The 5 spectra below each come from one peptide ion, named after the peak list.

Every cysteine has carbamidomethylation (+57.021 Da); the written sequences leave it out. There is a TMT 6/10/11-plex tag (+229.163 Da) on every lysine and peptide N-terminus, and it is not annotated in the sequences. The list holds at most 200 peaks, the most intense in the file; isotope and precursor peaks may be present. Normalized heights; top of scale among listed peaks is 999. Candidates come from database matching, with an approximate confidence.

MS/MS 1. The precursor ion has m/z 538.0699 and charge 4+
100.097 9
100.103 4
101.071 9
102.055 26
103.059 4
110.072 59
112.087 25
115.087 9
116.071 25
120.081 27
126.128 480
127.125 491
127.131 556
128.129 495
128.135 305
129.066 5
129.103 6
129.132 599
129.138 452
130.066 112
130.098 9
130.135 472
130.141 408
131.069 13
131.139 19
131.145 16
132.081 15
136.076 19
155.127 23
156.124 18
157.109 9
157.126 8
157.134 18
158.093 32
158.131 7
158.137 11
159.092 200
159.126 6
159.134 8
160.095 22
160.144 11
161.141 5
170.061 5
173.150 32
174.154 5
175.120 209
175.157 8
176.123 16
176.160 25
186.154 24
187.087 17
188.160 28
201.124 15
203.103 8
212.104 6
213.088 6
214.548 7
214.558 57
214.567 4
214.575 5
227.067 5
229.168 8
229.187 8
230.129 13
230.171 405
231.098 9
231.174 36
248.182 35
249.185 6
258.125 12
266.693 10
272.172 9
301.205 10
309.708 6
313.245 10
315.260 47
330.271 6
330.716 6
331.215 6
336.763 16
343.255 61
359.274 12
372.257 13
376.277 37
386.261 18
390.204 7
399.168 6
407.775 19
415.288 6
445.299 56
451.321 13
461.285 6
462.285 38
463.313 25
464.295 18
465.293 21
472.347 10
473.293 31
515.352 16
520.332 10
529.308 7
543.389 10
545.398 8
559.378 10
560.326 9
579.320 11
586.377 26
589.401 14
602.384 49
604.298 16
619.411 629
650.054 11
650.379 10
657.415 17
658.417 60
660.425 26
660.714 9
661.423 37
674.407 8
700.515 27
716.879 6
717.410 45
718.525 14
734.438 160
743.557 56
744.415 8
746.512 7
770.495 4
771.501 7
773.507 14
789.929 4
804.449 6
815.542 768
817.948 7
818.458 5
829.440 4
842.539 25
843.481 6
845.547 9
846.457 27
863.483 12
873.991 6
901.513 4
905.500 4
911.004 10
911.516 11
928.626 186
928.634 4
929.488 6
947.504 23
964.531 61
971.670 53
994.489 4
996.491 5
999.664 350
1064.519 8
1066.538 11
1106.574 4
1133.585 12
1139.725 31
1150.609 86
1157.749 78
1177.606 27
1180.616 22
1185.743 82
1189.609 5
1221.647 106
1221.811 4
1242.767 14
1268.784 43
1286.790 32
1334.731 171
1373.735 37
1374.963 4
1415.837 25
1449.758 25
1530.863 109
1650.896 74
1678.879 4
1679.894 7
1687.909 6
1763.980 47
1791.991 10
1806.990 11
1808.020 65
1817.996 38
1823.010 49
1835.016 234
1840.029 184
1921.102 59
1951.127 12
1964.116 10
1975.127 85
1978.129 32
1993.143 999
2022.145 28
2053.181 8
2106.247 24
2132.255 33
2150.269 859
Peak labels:
y1+	175.120
y2++	266.693
y3+	619.411
y4+	734.438
y5+	863.483
y6+	964.531
y7+	1150.609
y8+	1221.647
y9+	1334.731
y10+	1449.758
b1+	343.255
b2+	700.515
b3+	815.542
b4+	928.626
b5+	999.664
b6+	1185.743
b7+	1286.790
b8+	1415.837
b9+	1530.863
y1-H2O+	157.109
y1-NH3+	158.093
y2-NH3+	515.352
y3-NH3+	602.384
y3-H2O++	301.205
y4-NH3+	717.410
y5-NH3+	846.457
y6-NH3+	947.504
y7-NH3+	1133.585
b7-H2O+	1268.784
a1+	315.260
a5+	971.670
a6+	1157.749
int. TE-CO	203.103
int. TE-H2O	213.088
int. AW-CO	230.129
int. TE	231.098
int. AW	258.125
int. SK	445.299
int. KD	473.293
int. DSK	560.326
int. KDI	586.377
int. KDIA	657.415
imm E	102.055
imm R-NH3	112.087
imm W	159.092
intact tag	230.171
reporter ion	126.128
reporter ion	127.125
reporter ion	127.131
reporter ion	128.129
reporter ion	128.135
reporter ion	129.132
reporter ion	129.138
reporter ion	130.135
reporter ion	130.141
reporter ion	131.139
reporter ion	131.145
imm E 13C	103.059
imm W 13C	160.095
y1+ 13C	176.123
intact tag 13C	231.174
ID: IKDIAWTEDSKR
Estimated confidence: firm
Other candidates: none close
Elemental formula: C88[13C]12H164N21[15N]3O27 | Share of listed intensity explained: 66% | Stretches of unproven order: none

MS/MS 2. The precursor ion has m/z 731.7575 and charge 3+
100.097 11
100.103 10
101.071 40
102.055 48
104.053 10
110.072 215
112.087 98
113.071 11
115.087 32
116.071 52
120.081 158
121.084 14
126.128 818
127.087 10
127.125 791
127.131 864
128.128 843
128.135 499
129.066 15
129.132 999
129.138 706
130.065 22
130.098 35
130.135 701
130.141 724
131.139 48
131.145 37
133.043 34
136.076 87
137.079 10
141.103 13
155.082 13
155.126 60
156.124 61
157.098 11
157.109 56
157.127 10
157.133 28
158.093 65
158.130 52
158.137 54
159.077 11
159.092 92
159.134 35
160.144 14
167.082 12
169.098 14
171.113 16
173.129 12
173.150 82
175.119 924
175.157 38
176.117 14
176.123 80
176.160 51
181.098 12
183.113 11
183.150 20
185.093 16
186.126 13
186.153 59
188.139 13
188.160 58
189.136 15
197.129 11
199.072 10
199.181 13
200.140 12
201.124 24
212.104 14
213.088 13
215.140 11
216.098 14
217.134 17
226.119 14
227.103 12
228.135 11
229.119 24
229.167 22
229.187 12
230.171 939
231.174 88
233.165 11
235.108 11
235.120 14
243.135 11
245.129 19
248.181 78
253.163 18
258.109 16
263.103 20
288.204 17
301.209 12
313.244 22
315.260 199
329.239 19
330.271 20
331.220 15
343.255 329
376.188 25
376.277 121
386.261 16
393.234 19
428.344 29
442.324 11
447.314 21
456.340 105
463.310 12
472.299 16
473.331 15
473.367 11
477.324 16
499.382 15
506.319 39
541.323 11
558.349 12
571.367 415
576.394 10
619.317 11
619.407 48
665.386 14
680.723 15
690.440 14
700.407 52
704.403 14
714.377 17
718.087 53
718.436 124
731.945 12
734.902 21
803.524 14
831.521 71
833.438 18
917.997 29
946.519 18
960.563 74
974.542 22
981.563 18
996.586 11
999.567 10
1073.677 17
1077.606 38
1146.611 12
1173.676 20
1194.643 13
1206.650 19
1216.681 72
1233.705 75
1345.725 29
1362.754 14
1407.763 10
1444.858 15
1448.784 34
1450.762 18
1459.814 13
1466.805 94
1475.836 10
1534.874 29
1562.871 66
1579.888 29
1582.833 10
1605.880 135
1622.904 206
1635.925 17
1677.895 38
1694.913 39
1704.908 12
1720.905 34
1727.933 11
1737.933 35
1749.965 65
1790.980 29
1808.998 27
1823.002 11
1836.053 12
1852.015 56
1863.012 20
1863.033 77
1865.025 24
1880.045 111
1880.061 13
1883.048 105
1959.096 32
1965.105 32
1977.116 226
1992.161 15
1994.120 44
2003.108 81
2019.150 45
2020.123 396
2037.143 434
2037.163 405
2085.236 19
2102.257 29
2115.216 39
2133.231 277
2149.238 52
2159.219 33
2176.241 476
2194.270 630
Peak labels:
y1+	175.119
y2+	331.220
y4+	558.349
y7+	1073.677
y8+	1233.705
y9+	1362.754
y10+	1475.836
y11+	1622.904
y12+	1737.933
b1+	343.255
b2+	456.340
b3+	571.367
b4+	718.436
b5+	831.521
b6+	960.563
b9+	1534.874
b10+	1635.925
b11+	1749.965
b13+	2019.150
y1-H2O+	157.109
y1-NH3+	158.093
y4-NH3+	541.323
y8-NH3+	1216.681
y9-NH3+	1345.725
y11-NH3+	1605.880
y12-NH3+	1720.905
a1+	315.260
a2+	428.344
a4+	690.440
a5+	803.524
int. IDF	376.188
imm E	102.055
imm R-NH3	112.087
imm F	120.081
imm C(cam)	133.043
intact tag	230.171
reporter ion	126.128
reporter ion	127.125
reporter ion	127.131
reporter ion	128.128
reporter ion	128.135
reporter ion	129.132
reporter ion	129.138
reporter ion	130.135
reporter ion	130.141
reporter ion	131.139
reporter ion	131.145
imm F 13C	121.084
y1+ 13C	176.123
intact tag 13C	231.174
ID: LIDFLECGKTNLRR
Estimated confidence: firm
Other candidates: none close
Elemental formula: C91[13C]8H167N25[15N]2O26S | Share of listed intensity explained: 63% | Stretches of unproven order: G8-K9

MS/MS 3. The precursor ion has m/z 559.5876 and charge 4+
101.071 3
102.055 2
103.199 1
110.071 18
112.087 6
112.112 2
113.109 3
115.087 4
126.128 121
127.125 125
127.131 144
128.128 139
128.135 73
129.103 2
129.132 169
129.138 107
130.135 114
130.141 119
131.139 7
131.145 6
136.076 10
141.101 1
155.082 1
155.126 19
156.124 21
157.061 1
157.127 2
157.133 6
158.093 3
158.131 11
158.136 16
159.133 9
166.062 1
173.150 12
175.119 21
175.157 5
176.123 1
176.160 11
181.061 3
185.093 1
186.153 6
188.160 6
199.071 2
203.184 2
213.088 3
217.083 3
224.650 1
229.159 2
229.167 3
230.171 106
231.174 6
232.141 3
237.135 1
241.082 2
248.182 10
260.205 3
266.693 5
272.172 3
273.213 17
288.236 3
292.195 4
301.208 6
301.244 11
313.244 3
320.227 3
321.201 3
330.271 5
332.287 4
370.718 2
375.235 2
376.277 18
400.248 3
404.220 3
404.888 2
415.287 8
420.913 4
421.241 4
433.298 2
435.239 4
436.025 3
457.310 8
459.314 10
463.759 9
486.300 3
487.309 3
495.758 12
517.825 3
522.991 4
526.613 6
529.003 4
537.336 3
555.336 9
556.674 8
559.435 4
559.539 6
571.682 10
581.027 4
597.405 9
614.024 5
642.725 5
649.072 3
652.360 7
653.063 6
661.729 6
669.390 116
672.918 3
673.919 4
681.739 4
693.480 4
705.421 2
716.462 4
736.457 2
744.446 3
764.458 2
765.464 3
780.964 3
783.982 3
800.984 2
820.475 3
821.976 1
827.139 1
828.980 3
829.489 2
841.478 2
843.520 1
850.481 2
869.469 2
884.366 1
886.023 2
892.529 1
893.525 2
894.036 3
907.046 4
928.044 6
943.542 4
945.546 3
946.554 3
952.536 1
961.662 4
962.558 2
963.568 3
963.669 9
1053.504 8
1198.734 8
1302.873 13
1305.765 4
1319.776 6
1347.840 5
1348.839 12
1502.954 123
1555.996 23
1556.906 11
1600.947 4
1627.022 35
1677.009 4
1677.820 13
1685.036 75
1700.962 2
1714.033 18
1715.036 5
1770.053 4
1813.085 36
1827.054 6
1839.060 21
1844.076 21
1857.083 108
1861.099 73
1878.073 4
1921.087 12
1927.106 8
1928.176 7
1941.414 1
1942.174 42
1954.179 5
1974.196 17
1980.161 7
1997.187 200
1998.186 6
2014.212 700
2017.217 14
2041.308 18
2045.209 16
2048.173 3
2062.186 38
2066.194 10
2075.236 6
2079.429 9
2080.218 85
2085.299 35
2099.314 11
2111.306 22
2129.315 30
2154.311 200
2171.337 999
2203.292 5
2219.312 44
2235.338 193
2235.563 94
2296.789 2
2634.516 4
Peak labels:
y1+	376.277
y3+	652.360
y7++	783.982
y7+++	522.991
y8++	841.478
b1+	301.208
b2+	457.310
b2++	229.159
b4+	669.390
b5++	370.718
b6+	869.469
b6++	435.239
b9+++	571.682
y2-CH4SO+	459.314
y5-CH4SO+	1302.873
y5-H2O+	1348.839
y7-CH4SO+	1502.954
y9-CH4SO+	1715.036
b3-NH3+	537.336
a1+	273.213
p-NH3++++	555.336
p+	2235.338
imm E	102.055
imm R-NH3	112.087
intact tag	230.171
reporter ion	126.128
reporter ion	127.125
reporter ion	127.131
reporter ion	128.128
reporter ion	128.135
reporter ion	129.132
reporter ion	129.138
reporter ion	130.135
reporter ion	130.141
reporter ion	131.139
reporter ion	131.145
intact tag 13C	231.174
ID: ARPDAEKKEM(+15.99)K
Estimated confidence: good
Other candidates: none close
Elemental formula: C86[13C]16H175N21[15N]4O27S | Share of listed intensity explained: 33% | Stretches of unproven order: none

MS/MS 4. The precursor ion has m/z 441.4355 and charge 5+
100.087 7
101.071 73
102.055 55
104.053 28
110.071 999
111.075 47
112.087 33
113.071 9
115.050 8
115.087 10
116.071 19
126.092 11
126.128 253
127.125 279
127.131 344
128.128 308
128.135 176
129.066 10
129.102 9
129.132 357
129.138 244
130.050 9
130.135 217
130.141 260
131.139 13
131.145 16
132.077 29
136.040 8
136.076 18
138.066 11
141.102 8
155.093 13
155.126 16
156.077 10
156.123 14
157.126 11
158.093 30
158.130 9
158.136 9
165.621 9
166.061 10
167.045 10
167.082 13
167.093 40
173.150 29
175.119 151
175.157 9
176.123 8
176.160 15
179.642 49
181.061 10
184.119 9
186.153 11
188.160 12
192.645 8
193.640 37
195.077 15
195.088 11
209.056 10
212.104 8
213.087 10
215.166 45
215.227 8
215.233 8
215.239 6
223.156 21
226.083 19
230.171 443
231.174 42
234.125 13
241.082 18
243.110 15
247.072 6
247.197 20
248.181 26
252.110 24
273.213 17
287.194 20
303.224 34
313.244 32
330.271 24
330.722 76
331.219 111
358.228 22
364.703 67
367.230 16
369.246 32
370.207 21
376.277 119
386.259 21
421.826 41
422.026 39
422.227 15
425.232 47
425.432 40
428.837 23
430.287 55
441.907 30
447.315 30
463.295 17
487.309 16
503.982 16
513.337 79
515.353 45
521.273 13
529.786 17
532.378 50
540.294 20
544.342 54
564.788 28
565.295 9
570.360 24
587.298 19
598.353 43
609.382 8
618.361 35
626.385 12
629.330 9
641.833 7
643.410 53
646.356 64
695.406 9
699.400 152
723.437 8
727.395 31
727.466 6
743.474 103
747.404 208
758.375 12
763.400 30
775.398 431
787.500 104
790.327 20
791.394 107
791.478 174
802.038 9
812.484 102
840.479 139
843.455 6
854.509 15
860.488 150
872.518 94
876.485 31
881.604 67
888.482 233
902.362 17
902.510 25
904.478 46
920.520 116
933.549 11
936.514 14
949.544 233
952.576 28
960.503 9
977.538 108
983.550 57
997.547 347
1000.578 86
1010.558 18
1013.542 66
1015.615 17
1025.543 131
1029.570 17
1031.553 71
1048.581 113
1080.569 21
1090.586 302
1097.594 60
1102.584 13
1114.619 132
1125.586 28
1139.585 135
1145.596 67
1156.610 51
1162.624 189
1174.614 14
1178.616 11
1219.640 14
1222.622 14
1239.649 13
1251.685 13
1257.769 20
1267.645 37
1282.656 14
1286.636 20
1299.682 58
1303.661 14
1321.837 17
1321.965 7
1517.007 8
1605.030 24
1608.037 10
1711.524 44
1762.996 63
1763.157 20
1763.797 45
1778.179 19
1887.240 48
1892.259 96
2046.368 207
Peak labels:
y1+	175.119
y2+	532.378
y3++	330.722
y4+	791.478
y5+	920.520
y6+	1048.581
y7+	1162.624
y8+	1299.682
b1++	193.640
b4+	791.394
b5+	904.478
b6++	521.273
y1-NH3+	158.093
y2-NH3+	515.353
y3-NH3+	643.410
y5-H2O+	902.510
y6-NH3+	1031.553
y7-NH3+	1145.596
y8-NH3+	1282.656
y8-NH3++	641.833
b3-CH4SO+	598.353
b4-CH4SO+	727.395
b5-CH4SO+	840.479
b6-CH4SO+	977.538
b8-CH4SO+	1219.640
a4+	763.400
a5+	876.485
imm Q	101.071
imm E	102.055
imm M	104.053
imm H	110.071
imm R-NH3	112.087
intact tag	230.171
reporter ion	126.128
reporter ion	127.125
reporter ion	127.131
reporter ion	128.128
reporter ion	128.135
reporter ion	129.132
reporter ion	129.138
reporter ion	130.135
reporter ion	130.141
reporter ion	131.139
reporter ion	131.145
imm H 13C	111.075
y1+ 13C	176.123
intact tag 13C	231.174
ID: RM(+15.99)EELHNQEMQKR
Estimated confidence: firm
Other candidates: none close
Elemental formula: C85[13C]8H157N27[15N]2O28S2 | Share of listed intensity explained: 49% | Stretches of unproven order: M2-E4

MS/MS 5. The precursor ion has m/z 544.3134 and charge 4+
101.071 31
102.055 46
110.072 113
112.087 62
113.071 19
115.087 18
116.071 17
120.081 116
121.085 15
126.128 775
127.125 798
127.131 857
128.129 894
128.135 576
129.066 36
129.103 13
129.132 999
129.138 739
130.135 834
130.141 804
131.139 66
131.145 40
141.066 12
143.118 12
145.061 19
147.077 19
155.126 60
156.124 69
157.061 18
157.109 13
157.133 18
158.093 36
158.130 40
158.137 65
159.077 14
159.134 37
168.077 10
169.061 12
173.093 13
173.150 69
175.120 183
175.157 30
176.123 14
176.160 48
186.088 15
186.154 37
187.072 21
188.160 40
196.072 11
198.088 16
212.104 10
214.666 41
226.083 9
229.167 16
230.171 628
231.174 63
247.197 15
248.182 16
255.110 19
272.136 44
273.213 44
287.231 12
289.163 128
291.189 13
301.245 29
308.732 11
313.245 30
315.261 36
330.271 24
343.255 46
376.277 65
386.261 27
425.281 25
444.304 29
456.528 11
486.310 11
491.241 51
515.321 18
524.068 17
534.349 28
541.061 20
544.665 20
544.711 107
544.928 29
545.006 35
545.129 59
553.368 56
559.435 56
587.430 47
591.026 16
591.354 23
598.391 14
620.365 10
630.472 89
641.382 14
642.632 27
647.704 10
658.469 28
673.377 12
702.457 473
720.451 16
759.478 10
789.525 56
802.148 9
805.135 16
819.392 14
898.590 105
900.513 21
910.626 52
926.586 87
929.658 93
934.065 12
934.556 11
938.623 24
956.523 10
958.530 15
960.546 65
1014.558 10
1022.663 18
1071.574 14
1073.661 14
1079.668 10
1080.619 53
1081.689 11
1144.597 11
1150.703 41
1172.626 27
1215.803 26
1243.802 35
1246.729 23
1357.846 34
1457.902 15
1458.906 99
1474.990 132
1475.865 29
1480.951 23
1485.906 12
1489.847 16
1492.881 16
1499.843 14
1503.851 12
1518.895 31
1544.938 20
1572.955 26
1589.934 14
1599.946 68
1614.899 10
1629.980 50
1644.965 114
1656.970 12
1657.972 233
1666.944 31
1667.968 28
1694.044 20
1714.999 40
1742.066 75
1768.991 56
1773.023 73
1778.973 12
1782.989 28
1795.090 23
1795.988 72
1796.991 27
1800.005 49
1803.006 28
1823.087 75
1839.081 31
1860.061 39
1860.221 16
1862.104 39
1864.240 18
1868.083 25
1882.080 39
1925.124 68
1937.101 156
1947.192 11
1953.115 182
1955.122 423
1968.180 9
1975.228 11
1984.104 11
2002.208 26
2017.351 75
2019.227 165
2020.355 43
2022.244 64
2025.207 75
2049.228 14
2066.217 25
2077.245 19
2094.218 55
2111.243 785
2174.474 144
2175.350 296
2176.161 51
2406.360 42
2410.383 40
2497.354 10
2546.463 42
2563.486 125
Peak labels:
y1+	175.120
y2+	289.163
y6+	960.546
b1+	343.255
b2+	444.304
b4+	938.623
y1-H2O+	157.109
y1-NH3+	158.093
y2-NH3+	272.136
y7-H2O+	1071.574
y8-CH4SO+	1172.626
y10-CH4SO+	1666.944
b6-CH4SO+	1150.703
b10-H2O+	1868.083
a1+	315.261
a3+	553.368
a4+	910.626
imm E	102.055
imm H	110.072
imm R-NH3	112.087
intact tag	230.171
reporter ion	126.128
reporter ion	127.125
reporter ion	127.131
reporter ion	128.129
reporter ion	128.135
reporter ion	129.132
reporter ion	129.138
reporter ion	130.135
reporter ion	130.141
reporter ion	131.139
reporter ion	131.145
y1+ 13C	176.123
intact tag 13C	231.174
ID: LTHKM(+15.99)EANKENR
Estimated confidence: good
Other candidates: none close
Elemental formula: C84[13C]12H163N24[15N]3O27S | Share of listed intensity explained: 53% | Stretches of unproven order: H3-K4, M5-E6, A7-E10

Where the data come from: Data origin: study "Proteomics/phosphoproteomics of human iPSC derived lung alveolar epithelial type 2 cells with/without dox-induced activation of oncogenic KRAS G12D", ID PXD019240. Organism(s): Homo sapiens. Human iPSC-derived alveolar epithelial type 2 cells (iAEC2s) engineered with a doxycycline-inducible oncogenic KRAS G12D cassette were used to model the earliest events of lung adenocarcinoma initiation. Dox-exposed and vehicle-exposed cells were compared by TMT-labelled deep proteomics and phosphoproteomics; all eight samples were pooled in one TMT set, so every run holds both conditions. The proteins underwent trypsin digestion. The peptides were measured on Q Exactive HF-X. Fragments with a clear isotope pattern were recalculated as singly charged ions.